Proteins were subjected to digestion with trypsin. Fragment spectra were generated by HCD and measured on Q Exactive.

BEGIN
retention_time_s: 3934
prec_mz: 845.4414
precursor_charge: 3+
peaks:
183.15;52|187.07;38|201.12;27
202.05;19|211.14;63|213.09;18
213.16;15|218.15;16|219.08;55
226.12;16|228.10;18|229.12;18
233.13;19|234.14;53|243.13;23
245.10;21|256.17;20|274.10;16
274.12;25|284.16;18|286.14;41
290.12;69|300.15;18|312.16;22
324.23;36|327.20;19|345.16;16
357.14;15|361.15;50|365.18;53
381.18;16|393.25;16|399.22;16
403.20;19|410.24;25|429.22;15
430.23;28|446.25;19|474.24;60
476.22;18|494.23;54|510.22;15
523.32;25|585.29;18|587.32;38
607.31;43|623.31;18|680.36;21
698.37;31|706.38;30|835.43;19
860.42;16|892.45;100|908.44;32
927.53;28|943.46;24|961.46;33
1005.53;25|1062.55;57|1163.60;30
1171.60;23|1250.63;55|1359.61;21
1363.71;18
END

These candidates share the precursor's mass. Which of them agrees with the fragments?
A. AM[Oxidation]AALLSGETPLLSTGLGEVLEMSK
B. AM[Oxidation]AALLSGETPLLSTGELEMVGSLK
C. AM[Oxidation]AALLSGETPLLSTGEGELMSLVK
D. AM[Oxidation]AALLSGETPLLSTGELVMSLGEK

AM[Oxidation]AALLSGETPLLSTGLGEVLEMSK, labeled A.

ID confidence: very high
Interpreted peaks: 892.45 y8, 290.12 b3, 211.14 int. PL, 474.24 b5, 1062.55 y10, 1250.63 y12, 219.08 b2, 494.23 y4, 234.14 y2, 365.18 y3, 183.15 int. PL-CO, 361.15 b4, 607.31 y5, 286.14 int. GEV, 587.32 b6, 187.07 int. GE, 324.23 int. PLL, 961.46 b10, 706.38 y6, 1163.60 y11, 201.12 int. LS, 1005.53 y9, 523.32 b6-CH4SO, 410.24 b5-CH4SO, 943.46 b10-H2O, 1171.60 b12, 243.13 int. LE, 256.17 int. AAL, 446.25 a5, 835.43 y7, 403.20 int. M[Oxidation]AAL, 300.15 int. LGE, 1363.71 y13, 476.22 y4-H2O, 229.12 int. EV, 399.22 int. LGEV, 860.42 b9, 274.10 int. SGE, 226.12 b3-CH4SO, 213.16 int. VL